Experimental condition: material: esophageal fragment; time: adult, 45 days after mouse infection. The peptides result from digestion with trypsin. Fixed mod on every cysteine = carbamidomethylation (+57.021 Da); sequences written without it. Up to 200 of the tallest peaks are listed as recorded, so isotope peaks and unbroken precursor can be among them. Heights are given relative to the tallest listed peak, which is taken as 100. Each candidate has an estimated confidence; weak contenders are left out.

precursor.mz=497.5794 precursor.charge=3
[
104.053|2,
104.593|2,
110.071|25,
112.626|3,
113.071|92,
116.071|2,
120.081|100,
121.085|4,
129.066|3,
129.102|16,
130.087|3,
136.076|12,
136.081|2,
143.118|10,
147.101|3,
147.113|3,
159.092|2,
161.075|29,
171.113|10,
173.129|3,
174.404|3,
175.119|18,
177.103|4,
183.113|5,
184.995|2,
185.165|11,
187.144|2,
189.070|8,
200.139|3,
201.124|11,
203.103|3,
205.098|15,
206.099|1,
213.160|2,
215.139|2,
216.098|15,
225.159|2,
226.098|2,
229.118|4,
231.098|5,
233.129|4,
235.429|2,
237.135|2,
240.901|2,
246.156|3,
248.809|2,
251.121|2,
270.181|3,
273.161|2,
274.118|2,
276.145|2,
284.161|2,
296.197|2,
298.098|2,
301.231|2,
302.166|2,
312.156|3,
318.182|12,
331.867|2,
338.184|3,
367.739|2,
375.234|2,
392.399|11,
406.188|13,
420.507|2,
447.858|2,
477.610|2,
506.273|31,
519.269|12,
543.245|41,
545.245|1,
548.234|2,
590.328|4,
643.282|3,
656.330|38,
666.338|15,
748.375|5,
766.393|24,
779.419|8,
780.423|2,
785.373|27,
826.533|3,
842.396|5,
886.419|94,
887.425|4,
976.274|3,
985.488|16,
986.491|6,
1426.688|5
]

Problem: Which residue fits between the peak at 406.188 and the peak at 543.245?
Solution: Subtraction gives 137.057, which matches the residue mass of histidine (H) (137.059).

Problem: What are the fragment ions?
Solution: [(175.119, "y1"), (246.156, "y2"), (406.188, "y3"), (543.245, "y4"), (656.330, "y5"), (785.373, "y6"), (886.419, "y7"), (985.488, "y8"), (189.070, "b2"), (161.075, "a2"), (143.118, "GL-CO internal"), (171.113, "GL internal"), (173.129, "VT-CO internal"), (177.103, "FG-CO internal"), (183.113, "VT-H2O internal"), (185.165, "LV-CO internal"), (201.124, "VT internal"), (203.103, "TE-CO internal"), (205.098, "FG internal"), (213.160, "LV internal"), (231.098, "TE internal"), (270.181, "GLV internal"), (298.098, "HC internal"), (318.182, "FGL internal"), (104.053, "immonium M"), (110.071, "immonium H"), (120.081, "immonium F"), (121.085, "immonium F iso1"), (206.099, "FG internal iso1"), (887.425, "y7 iso1"), (986.491, "y8 iso1")]

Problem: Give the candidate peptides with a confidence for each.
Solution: GMFGLVTELHCAR
Confidence in the match: confident